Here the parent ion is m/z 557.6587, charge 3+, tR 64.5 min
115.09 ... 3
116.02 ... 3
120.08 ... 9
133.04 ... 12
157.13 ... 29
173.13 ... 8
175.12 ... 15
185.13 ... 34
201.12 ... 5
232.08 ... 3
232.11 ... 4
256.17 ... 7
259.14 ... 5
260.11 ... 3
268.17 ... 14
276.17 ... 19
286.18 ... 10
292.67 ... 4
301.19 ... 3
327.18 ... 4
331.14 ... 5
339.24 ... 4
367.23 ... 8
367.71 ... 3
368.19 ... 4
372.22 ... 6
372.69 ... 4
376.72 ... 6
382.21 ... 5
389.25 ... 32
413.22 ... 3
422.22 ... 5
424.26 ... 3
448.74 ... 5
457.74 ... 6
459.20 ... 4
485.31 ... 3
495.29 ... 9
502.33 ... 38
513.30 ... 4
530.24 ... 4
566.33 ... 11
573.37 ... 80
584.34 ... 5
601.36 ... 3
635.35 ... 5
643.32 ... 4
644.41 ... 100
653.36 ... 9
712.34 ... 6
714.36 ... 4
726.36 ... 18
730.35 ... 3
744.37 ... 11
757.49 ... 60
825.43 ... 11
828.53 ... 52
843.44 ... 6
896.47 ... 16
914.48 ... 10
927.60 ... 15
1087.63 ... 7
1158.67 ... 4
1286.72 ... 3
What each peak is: {"immonium C(cam)": 133.04, "a2": 157.13, "int(TV-CO)": 173.13, "y1": 175.12, "b2": 185.13, "int(TV)": 201.12, "int(AC[Carbamidomethyl])": 232.08, "int(C[Carbamidomethyl]V-CO)": 232.11, "int(ALA)": 256.17, "y2-NH3": 259.14, "int(C[Carbamidomethyl]V)": 260.11, "b3-H2O": 268.17, "y2": 276.17, "b3": 286.18, "int(AC[Carbamidomethyl]V)": 331.14, "b4-H2O": 367.23, "y3-NH3": 372.22, "y3": 389.25, "b5-H2O": 424.26, "y4-NH3": 485.31, "b6-H2O": 495.29, "y4": 502.33, "b6": 513.30, "b7-H2O": 566.33, "y5": 573.37, "b7": 584.34, "y13-NH3²⁺": 635.35, "y6": 644.41, "b8-H2O": 726.36, "b8": 744.37, "y7": 757.49, "b9-H2O": 825.43, "y8": 828.53, "b9": 843.44, "b10-H2O": 896.47, "b10": 914.48, "y9": 927.60, "y10": 1087.63, "y11": 1158.67, "y13": 1286.72}
ID: LATVGAAC[Carbamidomethyl]VALAAILTR, probability 0.99
Mods: carbamidomethylation on C8
Molecular formula: C73H131N21O21S
Monoisotopic mass: 1669.9549 Da
Precursor error: -0.4 ppm
Backbone bonds with an ion: 14 of 16
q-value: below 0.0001
Observed mass: 1669.954 Da
Order not fixed by the main ion series: L1-A2, G5-A6

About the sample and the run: Species sampled: Cupriavidus necator H16. The sample: strain: H16 (DSM 428); genome: GCA_000009285.2; material: whole cells; setting: chemostat steady state; medium: minimal medium, ammonium limitation (fructose carbon source); dilution rate: 0.20 per hour. Enzyme used for proteolysis: trypsin. Data were collected with HCD fragmentation on Q Exactive HF.